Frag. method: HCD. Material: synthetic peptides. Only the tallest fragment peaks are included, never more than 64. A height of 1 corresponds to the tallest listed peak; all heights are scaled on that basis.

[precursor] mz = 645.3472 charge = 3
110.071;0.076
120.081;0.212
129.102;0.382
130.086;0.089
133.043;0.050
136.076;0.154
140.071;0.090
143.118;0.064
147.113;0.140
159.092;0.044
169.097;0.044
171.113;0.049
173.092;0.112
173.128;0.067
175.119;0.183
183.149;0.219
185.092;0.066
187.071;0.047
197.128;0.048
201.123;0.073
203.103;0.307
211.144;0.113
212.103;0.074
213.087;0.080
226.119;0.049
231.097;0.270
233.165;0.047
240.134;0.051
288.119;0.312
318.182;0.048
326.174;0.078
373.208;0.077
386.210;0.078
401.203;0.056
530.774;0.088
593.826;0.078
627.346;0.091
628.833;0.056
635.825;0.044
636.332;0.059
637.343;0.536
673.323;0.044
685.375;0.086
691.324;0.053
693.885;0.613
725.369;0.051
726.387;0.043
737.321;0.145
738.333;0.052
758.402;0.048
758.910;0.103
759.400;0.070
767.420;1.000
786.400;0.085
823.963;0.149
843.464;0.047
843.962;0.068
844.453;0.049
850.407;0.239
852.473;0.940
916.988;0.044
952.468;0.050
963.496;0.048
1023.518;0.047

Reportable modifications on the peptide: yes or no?
Yep: carbamidomethylation on C8.

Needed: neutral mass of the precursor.
1933.020 Da, where the mass equals 3 times (m/z − 1.00728).

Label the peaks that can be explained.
{"175.119": "y(1)", "386.210": "y(3)", "593.826": "y(10)^2", "637.343": "y(11)^2", "693.885": "y(12)^2", "767.420": "y(13)^2", "823.963": "y(14)^2", "852.473": "y(15)^2", "916.988": "y(16)^2", "231.097": "b(2)", "288.119": "b(3)", "401.203": "b(4)", "628.833": "y(11)-NH3^2", "685.375": "y(12)-NH3^2", "758.910": "y(13)-NH3^2", "843.464": "y(15)-H2O^2", "843.962": "y(15)-NH3^2", "213.087": "b(2)-H2O", "203.103": "a(2)", "373.208": "a(4)", "143.118": "internal GL-CO", "171.113": "internal GL", "173.128": "internal IS-CO", "187.071": "internal EG", "201.123": "internal IS", "212.103": "internal PN", "318.182": "internal GLF", "120.081": "imm(F)", "133.043": "imm(C(cam))"}

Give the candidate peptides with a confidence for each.
* TEGLFISC(cam)SAVRVKPNR | 99%